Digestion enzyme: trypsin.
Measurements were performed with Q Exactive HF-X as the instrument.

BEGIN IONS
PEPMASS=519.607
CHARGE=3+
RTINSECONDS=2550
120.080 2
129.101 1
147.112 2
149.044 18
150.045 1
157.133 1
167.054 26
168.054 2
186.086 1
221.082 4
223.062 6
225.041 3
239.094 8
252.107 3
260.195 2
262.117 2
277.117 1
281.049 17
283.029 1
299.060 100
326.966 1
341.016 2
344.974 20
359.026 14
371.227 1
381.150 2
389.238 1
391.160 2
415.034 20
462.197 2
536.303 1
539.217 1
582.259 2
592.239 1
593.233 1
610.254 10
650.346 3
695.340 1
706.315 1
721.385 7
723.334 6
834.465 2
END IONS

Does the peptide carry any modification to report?
No modification to report.

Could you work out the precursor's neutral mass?
It comes to 1555.799 Da, via (m/z − 1.00728) × 3.

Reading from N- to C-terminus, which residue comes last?
K, that is, lysine.

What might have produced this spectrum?
1. NHETGALIANFELK (almost certain, 99%)

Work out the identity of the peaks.
b6 at 610.254, y6 at 721.385, b7 at 723.334, b2 at 252.107, y5 at 650.346, b3 at 381.150, y2 at 260.195, y1 at 147.112, imm(F) at 120.080, y7 at 834.465, a6 at 582.259, y1-H2O at 129.101, y3-H2O at 371.227, a7 at 695.340, b5 at 539.217, b6-H2O at 592.239, y4 at 536.303, y3 at 389.238, b7-NH3 at 706.315, b6-NH3 at 593.233

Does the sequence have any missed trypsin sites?
Zero missed sites.

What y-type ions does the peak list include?
y1, y2, y3, y4, y5, y6 and y7.

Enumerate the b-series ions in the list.
b2, b3, b5, b6 and b7.